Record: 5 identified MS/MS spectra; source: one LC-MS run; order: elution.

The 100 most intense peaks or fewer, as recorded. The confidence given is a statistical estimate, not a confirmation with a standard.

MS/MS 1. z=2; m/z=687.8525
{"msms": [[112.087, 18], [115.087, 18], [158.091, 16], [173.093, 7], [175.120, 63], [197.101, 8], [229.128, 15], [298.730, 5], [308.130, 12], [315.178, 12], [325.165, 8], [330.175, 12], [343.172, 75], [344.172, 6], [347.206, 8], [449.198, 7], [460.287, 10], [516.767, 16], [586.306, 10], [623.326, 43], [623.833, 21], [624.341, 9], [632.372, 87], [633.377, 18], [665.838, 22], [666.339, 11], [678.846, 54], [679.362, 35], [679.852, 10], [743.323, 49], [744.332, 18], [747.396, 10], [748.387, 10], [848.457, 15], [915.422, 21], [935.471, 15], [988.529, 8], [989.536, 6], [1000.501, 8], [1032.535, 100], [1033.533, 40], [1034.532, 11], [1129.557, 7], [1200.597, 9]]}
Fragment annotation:
112.09: immonium R-NH3
158.09: y1-NH3
173.09: internal AT
175.12: y1
229.13: y2-NH3
315.18: a3
325.17: b3-H2O
330.18: y3-NH3
343.17: b3
344.17: b3+i
347.21: y3
449.20: b9-H2O²⁺
460.29: y4
516.77: y10²⁺
586.31: y11-NH3²⁺
623.33: y12²⁺
623.83: y12²⁺+i
632.37: y6
633.38: y6+i
678.85: p-H2O²⁺
743.32: b7
744.33: b7+i
747.40: y7
848.46: y8
915.42: b9
935.47: y9
1032.54: y10
1033.53: y10+i
1034.53: y10+2i
1129.56: b11
1200.60: b12
Best candidate: EGRPSTDATLTAR (0.99)
PTMs: none
Calculated monoisotopic mass: 1373.6899 Da
Share of listed intensity explained: 83%
Protein's organism: Streptococcus pneumoniae

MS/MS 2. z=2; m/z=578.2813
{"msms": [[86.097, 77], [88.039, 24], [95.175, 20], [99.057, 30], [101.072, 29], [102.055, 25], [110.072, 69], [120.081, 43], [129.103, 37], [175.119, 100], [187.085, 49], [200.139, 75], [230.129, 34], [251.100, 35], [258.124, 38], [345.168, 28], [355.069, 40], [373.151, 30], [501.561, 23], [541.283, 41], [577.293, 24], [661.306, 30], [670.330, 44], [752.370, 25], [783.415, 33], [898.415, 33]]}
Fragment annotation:
86.10: immonium L/I
88.04: immonium D
102.06: immonium E
110.07: immonium H
175.12: y1
230.13: a2
258.12: b2
373.15: b3
541.28: y5
670.33: y6
783.42: y7
Best candidate: AWDLEGATHR (0.99)
PTMs: none
Calculated monoisotopic mass: 1154.5469 Da
Share of listed intensity explained: 50%
Protein's organism: Streptococcus pneumoniae

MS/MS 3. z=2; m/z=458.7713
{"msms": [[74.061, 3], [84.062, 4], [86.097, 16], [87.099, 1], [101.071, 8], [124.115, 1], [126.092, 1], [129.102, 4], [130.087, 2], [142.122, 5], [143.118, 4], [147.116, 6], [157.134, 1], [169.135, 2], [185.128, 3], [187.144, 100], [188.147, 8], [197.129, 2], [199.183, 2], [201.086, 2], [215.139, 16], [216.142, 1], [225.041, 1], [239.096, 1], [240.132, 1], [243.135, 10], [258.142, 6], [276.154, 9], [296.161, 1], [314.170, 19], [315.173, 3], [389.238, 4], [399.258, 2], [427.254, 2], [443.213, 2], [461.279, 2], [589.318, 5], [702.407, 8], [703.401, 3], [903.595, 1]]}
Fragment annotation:
74.06: a1
86.10: immonium L/I
87.10: immonium L/I+i
129.10: y1-H2O
130.09: y1-NH3
157.13: internal AL-CO
185.13: internal AL
187.14: a2
188.15: a2+i
197.13: b2-H2O
201.09: internal EA
215.14: b2
216.14: b2+i
243.14: internal IE
258.14: y2-H2O
276.15: y2
296.16: internal IEA-H2O
314.17: internal IEA
315.17: internal IEA+i
389.24: y3
427.25: internal IIEA
443.21: internal EALE
589.32: y5
702.41: y6
Best candidate: TIIEALEK (0.95)
PTMs: none
Calculated monoisotopic mass: 915.5277 Da
Share of listed intensity explained: 84%
Protein's organism: Streptococcus pneumoniae

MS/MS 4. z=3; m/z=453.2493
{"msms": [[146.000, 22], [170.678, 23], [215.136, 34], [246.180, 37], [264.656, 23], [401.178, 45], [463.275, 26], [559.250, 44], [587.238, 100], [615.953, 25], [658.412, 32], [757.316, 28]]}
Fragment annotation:
246.18: y2
401.18: b3
559.25: a5
587.24: b5
658.41: y6
Best candidate: REDGEIGLLEVK (0.90)
PTMs: none
Calculated monoisotopic mass: 1356.7249 Da
Share of listed intensity explained: 59%
Protein's organism: Streptococcus pneumoniae

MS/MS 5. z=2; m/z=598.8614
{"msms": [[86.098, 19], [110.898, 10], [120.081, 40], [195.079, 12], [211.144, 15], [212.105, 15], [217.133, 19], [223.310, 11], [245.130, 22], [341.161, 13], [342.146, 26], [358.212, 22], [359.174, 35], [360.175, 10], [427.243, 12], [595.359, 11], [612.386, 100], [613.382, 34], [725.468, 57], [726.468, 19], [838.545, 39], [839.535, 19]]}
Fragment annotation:
86.10: immonium L/I
120.08: immonium F
195.08: b2-NH3
211.14: internal LP
212.11: b2
217.13: internal PF-CO
245.13: internal PF
341.16: b3-H2O
342.15: b3-NH3
358.21: internal PFI
359.17: b3
360.18: b3+i
595.36: y5-NH3
612.39: y5
725.47: y6
726.47: y6+i
Best candidate: NPFILPILNR (0.90)
PTMs: none
Calculated monoisotopic mass: 1195.7077 Da
Share of listed intensity explained: 78%
Protein's organism: Streptococcus pneumoniae

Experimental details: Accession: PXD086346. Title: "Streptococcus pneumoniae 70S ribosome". Biological source: Streptococcus pneumoniae TIGR4. Experimental condition: strain: TIGR4; material: purified 70S ribosome; extract: in-gel trypsin digest, three gel slices. Cleavage enzyme: trypsin. Mass spectrometer: Q Exactive HF.